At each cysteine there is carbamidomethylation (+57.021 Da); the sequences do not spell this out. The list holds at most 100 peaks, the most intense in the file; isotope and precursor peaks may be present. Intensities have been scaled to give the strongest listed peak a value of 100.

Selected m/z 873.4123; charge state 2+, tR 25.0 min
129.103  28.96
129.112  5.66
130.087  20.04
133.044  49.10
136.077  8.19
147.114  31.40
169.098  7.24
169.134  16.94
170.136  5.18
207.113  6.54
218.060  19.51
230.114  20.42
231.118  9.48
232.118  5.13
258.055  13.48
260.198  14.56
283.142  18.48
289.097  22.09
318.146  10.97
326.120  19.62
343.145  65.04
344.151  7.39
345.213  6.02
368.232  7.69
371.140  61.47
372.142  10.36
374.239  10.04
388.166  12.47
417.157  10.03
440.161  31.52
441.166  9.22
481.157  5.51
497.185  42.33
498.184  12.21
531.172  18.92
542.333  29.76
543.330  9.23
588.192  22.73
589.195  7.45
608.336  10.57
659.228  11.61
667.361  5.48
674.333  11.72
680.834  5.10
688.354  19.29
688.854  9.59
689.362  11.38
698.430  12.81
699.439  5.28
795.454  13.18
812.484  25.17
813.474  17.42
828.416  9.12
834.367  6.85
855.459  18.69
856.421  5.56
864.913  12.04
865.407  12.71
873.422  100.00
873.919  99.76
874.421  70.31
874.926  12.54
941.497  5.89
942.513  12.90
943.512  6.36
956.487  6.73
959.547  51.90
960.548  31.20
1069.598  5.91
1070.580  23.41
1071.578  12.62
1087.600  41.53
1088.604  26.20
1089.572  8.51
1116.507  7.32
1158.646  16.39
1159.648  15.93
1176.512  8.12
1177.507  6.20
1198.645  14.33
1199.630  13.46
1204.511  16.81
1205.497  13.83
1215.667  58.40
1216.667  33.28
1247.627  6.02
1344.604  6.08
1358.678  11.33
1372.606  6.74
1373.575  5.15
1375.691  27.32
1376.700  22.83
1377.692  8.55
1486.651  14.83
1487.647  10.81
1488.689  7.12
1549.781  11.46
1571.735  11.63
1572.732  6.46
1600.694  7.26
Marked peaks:
873.422  prec^2
873.919  prec^2 M+1
874.421  prec^2 M+2
343.145  a3
371.140  b3
1215.667  y11
959.547  y8
133.044  a1
1087.600  y9
1216.667  y11 M+1
147.114  y1
960.548  y8 M+1
542.333  y5
129.103  y1-H2O
1375.691  y12
1088.604  y9 M+1
812.484  y7
1070.580  y9-NH3
1376.700  y12 M+1
588.192  b5
289.097  int(CGA)
130.087  y1-NH3
218.060  int(CG)
688.354  y12^2
531.172  b4
283.142  int(PAN)
1204.511  b10
1158.646  y10
1159.648  y10 M+1
1486.651  b13
260.198  y2
1198.645  y11-NH3
258.055  b2
795.454  y7-NH3
942.513  y8-NH3
698.430  y6
865.407  prec-NH3^2 M+1
1071.578  y9-NH3 M+1
874.926  prec^2 M+3
864.913  prec-NH3^2
659.228  b6
1358.678  y12-NH3
1487.647  b13 M+1
608.336  y11^2
372.142  b3 M+1
374.239  y3
417.157  int(CGAQ)
688.854  y12^2 M+1
1377.692  y12 M+2
1176.512  a10
589.195  b5 M+1
344.151  a3 M+1
169.098  int(PA)
1372.606  b12
943.512  y8-NH3 M+1
1177.507  a10 M+1
1344.604  a12
699.439  y6 M+1
Proposed peptide: CN(-17.03)ICGAQFNRPANLK
Estimated confidence: 75%
Lower-ranked matches: none
Precursor neutral mass: 1744.810 Da

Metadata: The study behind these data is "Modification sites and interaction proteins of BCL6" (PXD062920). Sample source (organism): Homo sapiens. BCL6 immunoprecipitation, gel band excision, in-gel trypsin digestion; LC-MS/MS on Orbitrap Fusion Lumos. Recorded for this sample: material: BCL6 immunocomplex gel band; extract: BCL6 immunoprecipitation, in-gel trypsin digest; treatment: bait: BCL6. The protein sample was treated with trypsin for digestion. MS instrument: Orbitrap Fusion Lumos | fragmentation: HCD.